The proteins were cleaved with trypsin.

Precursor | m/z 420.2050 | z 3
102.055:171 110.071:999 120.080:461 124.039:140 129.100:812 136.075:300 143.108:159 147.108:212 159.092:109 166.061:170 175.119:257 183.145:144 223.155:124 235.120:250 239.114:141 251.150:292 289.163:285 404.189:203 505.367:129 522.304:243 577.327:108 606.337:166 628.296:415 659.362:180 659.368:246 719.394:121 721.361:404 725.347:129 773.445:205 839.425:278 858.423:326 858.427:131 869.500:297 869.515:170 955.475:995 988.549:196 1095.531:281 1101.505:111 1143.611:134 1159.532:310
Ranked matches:
  VGM(+15.99)PHDFVANR (99%)
Monoisotopic mass: 1257.5924 Da
Precursor mass error: +0.6 ppm
Share of listed intensity explained: 51%
Bonds covered: 7 of 10
Annotation: 110.071 H immonium, 120.080 F immonium, 129.100 a(2), 175.119 y(1), 235.120 int. PH, 289.163 y(2), 606.337 y(5), 721.361 y(6), 858.423 y(7), 955.475 y(8), 1095.531 y(10)-CH4SO, 1159.532 y(10)